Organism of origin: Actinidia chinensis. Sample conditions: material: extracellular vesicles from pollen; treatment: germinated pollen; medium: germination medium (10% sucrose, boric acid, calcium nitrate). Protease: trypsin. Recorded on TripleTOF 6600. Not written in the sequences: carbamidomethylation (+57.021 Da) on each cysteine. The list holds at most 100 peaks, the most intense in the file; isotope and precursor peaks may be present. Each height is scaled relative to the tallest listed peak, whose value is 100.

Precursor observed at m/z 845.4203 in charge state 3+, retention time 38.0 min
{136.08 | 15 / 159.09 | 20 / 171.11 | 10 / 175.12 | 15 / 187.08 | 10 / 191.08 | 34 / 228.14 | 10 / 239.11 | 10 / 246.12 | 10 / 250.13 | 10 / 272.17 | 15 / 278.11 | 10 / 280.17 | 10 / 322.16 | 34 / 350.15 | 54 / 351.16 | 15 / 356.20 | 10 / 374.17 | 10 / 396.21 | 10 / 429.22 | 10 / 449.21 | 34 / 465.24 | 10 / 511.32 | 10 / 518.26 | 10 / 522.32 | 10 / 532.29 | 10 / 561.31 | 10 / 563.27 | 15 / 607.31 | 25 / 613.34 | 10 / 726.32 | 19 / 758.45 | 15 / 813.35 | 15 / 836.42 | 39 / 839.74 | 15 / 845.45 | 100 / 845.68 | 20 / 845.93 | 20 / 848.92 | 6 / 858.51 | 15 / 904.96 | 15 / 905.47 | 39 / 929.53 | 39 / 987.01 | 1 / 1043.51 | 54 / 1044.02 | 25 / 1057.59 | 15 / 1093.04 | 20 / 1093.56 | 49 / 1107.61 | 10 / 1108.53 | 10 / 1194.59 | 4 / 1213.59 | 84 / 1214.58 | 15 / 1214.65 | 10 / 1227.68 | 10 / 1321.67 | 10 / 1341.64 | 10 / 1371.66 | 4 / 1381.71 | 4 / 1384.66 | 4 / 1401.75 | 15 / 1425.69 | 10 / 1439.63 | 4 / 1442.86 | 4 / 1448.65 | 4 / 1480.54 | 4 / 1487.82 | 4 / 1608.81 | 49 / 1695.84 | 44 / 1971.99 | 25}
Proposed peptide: YWVNYLSPLGQPSQSEYHIPR
Reliability: 99%
PTMs: none; Molecular formula: C118H168N30O33; Calculated mass: 2533.2390 Da; Explained intensity: 47%; Bonds covered: 11 of 20; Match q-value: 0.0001; Neutral mass: 2533.239 Da; Order not shown by the fragments: Y1-W2, P8-G10, P12-Y17, H18-I19
Fragment ions:
Y immonium 136.08
W immonium 159.09
int(LG) 171.11
y1 175.12
y2 272.17
int(NY) 278.11
a2 322.16
b2 350.15
b3 449.21
y4 522.32
b4 563.27
y10^2 607.31
b5 726.32
p-NH3^3 839.74
y16^2 904.96
y18^2 1043.51
y19^2 1093.04
y10 1213.59
y10 isotope 1214.58
b11 1321.67
y11 1341.64
y14 1608.81
y15 1695.84
y17 1971.99